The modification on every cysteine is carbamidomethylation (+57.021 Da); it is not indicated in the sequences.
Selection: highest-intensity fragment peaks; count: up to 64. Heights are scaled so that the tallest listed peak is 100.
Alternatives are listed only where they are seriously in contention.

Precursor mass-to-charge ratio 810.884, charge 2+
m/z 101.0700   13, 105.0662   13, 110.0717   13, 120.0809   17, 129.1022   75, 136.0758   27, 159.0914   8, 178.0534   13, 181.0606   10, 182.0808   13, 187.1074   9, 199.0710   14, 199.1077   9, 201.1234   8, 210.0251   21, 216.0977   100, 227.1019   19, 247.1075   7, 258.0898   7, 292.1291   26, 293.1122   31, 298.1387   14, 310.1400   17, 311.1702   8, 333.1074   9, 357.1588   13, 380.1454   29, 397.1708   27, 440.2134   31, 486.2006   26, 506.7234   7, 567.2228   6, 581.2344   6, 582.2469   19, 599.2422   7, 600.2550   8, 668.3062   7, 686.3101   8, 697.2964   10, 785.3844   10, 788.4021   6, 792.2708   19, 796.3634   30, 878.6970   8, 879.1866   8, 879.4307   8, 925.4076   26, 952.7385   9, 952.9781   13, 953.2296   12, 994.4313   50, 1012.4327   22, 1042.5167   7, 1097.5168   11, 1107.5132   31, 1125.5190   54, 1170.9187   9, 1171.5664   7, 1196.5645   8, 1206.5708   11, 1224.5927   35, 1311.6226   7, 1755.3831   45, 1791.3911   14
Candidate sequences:
1) [Gln->pyro-Glu]-QAKEPCVESLVSQY: almost certain, 99%
Formula: C70H109N17O25S | Monoisotopic mass: 1619.7501 Da | Bond coverage: 10 of 13 | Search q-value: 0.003 | Source protein: Apolipoprotein A-II (APOA2, P02652) | Position in protein: 24-37 | Taxon: Homo sapiens
Annotated peaks:
182.0808	y1 +Y
310.1400	y2 +Q
397.1708	y3 +S
311.1702	b3 +[Gln->pyro-Glu]-QAK
440.2134	b4 +E
697.2964	b6 +PC
796.3634	b7 +V
925.4076	b8 +E
1012.4327	b9 +S
506.7234	b9²⁺
1125.5190	b10 +L
1224.5927	b11 +V
1311.6226	b12 +S
292.1291	y2-H2O
293.1122	y2-NH3
380.1454	y3-NH3
994.4313	b9-H2O
1107.5132	b10-H2O
1206.5708	b11-H2O
187.1074	internal-VS
199.1077	internal-EP-CO
201.1234	internal-SL
216.0977	internal-SQ
227.1019	internal-EP
258.0898	internal-PC
357.1588	internal-PCV
486.2006	internal-EPCV
101.0700	imm(Q)
136.0758	imm(Y)

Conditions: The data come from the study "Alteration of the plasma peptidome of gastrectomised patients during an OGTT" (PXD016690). Sample organism: Homo sapiens. Sample conditions: material: blood plasma; extract: acetonitrile precipitation and HLB solid-phase extraction (peptides). The workflow contained no protease digestion step. Acquisition was done on Q Exactive.